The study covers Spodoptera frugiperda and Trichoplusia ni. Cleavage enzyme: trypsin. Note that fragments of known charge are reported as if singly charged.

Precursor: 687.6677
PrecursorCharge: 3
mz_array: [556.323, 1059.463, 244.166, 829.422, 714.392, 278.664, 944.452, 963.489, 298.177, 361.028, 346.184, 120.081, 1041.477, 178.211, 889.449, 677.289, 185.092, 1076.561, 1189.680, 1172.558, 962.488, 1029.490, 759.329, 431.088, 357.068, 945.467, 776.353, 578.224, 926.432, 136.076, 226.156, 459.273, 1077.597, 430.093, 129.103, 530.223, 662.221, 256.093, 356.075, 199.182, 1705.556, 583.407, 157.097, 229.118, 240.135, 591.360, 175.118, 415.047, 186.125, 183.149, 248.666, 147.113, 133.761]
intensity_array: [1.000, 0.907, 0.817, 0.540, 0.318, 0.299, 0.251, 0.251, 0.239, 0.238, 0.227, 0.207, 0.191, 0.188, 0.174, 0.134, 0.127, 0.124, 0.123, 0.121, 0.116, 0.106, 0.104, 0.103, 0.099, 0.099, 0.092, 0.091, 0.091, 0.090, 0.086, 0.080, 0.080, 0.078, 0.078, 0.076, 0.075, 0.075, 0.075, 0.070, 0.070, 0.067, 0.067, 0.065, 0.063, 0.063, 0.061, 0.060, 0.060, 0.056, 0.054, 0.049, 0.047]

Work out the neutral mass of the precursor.
The m/z less the proton mass (1.00728), all multiplied by 3, is 2059.981 Da.

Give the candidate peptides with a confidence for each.
FDSNNVVLIDDN[Deamidated]GTPLGNR, almost certain

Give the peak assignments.
120.081 -> F immonium, 175.118 -> y1, 229.118 -> ID internal, 278.664 -> y5^2, 346.184 -> y3, 459.273 -> y4, 556.323 -> y5, 578.224 -> b5, 677.289 -> b6, 714.392 -> y7, 759.329 -> b7-NH3, 776.353 -> b7, 829.422 -> y8, 889.449 -> b8, 926.432 -> y9-H2O, 944.452 -> y9, 1041.477 -> y10-H2O, 1059.463 -> y10, 1172.558 -> y11

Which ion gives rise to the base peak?
At m/z 556.323: y5, corresponding to the last 5 residues (PLGNR), charge 1+.

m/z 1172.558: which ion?
The peak at m/z 1172.558 is y11: the last 11 residues (IDDNGTPLGNR), charge 1+.

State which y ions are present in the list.
y1, y3, y4, y5, y7, y8, y9, y10 and y11.

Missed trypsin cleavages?
There are none.